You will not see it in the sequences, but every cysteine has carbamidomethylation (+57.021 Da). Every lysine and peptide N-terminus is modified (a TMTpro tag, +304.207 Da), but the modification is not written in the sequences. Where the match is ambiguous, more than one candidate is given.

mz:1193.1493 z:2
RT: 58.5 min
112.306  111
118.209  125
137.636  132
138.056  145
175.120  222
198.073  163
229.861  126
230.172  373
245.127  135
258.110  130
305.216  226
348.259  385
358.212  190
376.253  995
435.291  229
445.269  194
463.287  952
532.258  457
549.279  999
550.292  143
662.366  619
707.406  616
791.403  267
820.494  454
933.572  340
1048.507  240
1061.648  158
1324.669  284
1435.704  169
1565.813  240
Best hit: ASPFLLQYIQEEIPNYR
Assignment confidence: 0.99
Next best: n/a
Modifications: only the fixed ones
Elemental formula: C105[13C]7H170N24[15N]2O31
Monoisotopic mass: 2384.2701 Da
Precursor mass error: +5.9 ppm
Bond coverage: 11 of 16
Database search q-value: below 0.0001
Organism: Mus musculus
Precursor neutral mass: 2384.284 Da
Order taken from the database: P3-F4, Y8-I9, Q10-E11, P14-Y16
Annotated peaks:
ion	m/z
y1+	175.120
internal QE	258.110
cleaved tag	305.216
a1+	348.259
internal PFL	358.212
b1+	376.253
a2+	435.291
b2-H2O+	445.269
b2+	463.287
y4-NH3+	532.258
y4+	549.279
y5+	662.366
b4+	707.406
y6+	791.403
b5+	820.494
b6+	933.572
y8+	1048.507
b7+	1061.648
y10+	1324.669
y11-NH3+	1435.704
y12+	1565.813

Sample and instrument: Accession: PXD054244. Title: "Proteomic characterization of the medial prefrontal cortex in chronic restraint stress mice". The sample analysed here came from Mus musculus. Experimental condition: material: medial prefrontal cortex. The peptides result from digestion with trypsin. Source instrument: Orbitrap Fusion Lumos.